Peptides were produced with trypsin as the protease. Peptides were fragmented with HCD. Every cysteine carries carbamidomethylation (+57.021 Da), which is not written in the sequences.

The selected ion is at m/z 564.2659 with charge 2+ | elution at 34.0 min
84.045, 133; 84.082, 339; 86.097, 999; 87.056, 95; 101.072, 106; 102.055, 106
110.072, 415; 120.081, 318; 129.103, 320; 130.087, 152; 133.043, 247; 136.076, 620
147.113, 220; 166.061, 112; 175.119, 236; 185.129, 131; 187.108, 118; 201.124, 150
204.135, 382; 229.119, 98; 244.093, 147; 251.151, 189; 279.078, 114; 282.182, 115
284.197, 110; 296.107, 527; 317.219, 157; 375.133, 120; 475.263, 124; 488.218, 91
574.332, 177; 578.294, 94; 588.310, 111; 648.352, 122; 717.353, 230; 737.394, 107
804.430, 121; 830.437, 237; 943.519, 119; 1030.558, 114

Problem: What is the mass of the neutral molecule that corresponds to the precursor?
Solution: Using (m/z − 1.00728) × 2, the mass is 1126.517 Da.

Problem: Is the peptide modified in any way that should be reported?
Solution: None.

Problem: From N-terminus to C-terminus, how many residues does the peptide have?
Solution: A total of 9 residues.

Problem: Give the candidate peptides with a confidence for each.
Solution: CYNEMLIGK
Confidence: 0.99

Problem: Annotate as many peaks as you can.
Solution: 86.097 -> immonium L/I | 136.076 -> immonium Y | 296.107 -> a2+ | 204.135 -> y2+ | 84.082 -> immonium K-NH3 | 129.103 -> y1-H2O+ | 133.043 -> a1+ | 147.113 -> y1+ | 317.219 -> y3+ | 130.087 -> y1-NH3+ | 244.093 -> int NE | 84.045 -> immonium E-H2O | 804.430 -> y7+ | 375.133 -> int NEM | 187.108 -> y2-NH3+ | 284.197 -> int LIG | 102.055 -> immonium E | 87.056 -> immonium N | 488.218 -> int NEML